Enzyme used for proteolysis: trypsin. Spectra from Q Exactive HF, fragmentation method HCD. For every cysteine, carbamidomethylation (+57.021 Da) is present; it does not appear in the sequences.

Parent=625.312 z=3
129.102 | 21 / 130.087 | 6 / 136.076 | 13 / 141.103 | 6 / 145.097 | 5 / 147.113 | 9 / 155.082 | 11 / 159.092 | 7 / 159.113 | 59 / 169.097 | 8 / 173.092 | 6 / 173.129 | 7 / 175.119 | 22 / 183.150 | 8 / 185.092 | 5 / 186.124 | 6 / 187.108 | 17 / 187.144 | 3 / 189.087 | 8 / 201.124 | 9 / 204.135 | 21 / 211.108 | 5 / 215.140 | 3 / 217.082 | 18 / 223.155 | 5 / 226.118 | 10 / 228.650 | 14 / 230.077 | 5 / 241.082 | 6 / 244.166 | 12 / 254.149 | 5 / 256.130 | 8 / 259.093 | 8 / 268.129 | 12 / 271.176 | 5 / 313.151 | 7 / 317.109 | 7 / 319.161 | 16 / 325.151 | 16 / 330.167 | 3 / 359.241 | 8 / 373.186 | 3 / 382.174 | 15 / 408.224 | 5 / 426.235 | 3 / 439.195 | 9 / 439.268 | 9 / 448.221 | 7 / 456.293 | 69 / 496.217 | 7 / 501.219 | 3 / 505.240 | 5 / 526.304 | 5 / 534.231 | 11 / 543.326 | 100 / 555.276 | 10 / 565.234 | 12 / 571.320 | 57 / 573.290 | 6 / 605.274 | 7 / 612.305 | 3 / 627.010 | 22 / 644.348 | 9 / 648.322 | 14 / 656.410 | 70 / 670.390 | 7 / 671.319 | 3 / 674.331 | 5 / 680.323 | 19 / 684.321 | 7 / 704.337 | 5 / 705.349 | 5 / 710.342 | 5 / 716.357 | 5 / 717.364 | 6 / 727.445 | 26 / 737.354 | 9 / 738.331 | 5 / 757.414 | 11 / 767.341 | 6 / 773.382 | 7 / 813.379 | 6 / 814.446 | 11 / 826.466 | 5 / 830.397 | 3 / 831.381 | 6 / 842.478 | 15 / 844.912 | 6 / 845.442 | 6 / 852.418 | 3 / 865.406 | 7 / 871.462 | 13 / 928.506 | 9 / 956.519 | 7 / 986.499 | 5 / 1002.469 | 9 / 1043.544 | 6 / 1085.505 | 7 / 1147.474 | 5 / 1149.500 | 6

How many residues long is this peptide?
Length: 18 residues.

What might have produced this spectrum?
{"ATASLEEESNDALSPAIR": "99%"}

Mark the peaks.
mz,ion
543.326,y5
656.410,y6
456.293,y4
727.445,y7
175.119,y1
842.478,y8
228.650,y4^2+
155.082,b2-18
226.118,b3-18
555.276,b6-18
439.268,y4-17
359.241,y3
256.130,internal SPA
317.109,internal SND
313.151,b4-18
956.519,y9
684.321,b7-18
831.381,b8
173.092,b2
1043.544,y10
573.290,b6
145.097,a2
271.176,y2-17
1147.474,b11
526.304,y5-17
330.167,internal SLE
426.235,b5-18
501.219,internal LEEE

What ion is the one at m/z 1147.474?
The peak at m/z 1147.474 is b11: the first 11 residues (ATASLEEESND), charge 1+.